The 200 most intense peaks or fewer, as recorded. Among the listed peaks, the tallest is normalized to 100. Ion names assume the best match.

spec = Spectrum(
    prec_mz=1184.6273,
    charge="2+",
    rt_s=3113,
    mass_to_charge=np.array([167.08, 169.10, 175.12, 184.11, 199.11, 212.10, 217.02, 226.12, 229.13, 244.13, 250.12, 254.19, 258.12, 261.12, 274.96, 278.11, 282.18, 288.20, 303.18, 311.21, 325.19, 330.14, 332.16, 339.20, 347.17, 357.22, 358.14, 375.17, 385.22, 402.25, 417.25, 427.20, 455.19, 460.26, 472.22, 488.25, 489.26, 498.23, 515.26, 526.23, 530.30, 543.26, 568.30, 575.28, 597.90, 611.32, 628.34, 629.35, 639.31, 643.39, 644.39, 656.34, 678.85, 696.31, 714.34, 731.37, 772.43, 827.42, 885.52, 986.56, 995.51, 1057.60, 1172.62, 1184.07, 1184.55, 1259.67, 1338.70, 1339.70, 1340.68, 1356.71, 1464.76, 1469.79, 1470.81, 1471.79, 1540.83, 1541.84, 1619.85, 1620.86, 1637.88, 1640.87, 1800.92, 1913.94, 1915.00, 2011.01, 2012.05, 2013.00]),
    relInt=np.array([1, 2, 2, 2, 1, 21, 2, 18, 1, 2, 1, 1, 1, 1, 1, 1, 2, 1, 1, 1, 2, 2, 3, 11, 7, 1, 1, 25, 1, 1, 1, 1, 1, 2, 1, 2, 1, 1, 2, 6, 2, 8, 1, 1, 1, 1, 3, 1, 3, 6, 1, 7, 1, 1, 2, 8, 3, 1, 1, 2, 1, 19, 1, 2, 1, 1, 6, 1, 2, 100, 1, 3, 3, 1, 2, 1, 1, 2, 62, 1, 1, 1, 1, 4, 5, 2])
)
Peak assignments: 169.10: internal PA | 175.12: y1 | 184.11: internal PN-CO | 212.10: internal PN | 226.12: b2-H2O | 244.13: b2 | 250.12: internal NY-CO | 261.12: internal YP | 278.11: internal NY | 282.18: internal PAI | 288.20: y2 | 325.19: internal LPN | 332.16: internal YPA | 339.20: b3-H2O | 357.22: b3 | 375.17: internal PNY | 385.22: y3-NH3 | 402.25: y3 | 472.22: internal PNYP | 488.25: internal LPNY | 530.30: y4 | 543.26: internal PNYPA | 568.30: b5 | 643.39: y5 | 644.39: y5 isotope | 656.34: internal PNYPAI | 678.85: y12²⁺ | 714.34: b6-NH3 | 731.37: b6 | 772.43: y6 | 885.52: y7 | 986.56: y8 | 995.51: b9-NH3 | 1057.60: y9 | 1172.62: y10 | 1259.67: y11 | 1338.70: y12-H2O | 1339.70: y12-H2O isotope | 1356.71: y12 | 1469.79: y13 | 1540.83: y14 | 1541.84: y14 isotope | 1620.86: y15-NH3 | 1637.88: y15 | 1800.92: y16 | 1915.00: y17 | 2012.05: y18
ID: [Carbamidomethyl]-VSLPNYPAIPSDATLEIQNLR
Conf.: 0.70
Precursor neutral mass: 2367.240 Da

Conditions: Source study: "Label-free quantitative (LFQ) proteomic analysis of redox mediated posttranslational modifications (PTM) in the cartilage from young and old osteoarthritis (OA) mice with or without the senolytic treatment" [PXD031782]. organism=Mus musculus. The study asks whether intra-articular senolytic treatment (UBX0101, a p53/MDM2 interaction inhibitor) changes oxidative post-translational modifications (advanced glycation and lipoxidation end products) and protein abundance in knee joint cartilage of young and aged mice with surgically induced osteoarthritis. Young (10 week) and aged (19 month) male mice received anterior cruciate ligament transection and then vehicle or UBX0101 injections, and cartilage proteins were analysed by label-free proteomics. Sample details: strain: C57BL/6; material: knee joint cartilage; health: osteoarthritis (anterior cruciate ligament transection). Protein cleavage by trypsin. Acquisition instrument: Q Exactive HF.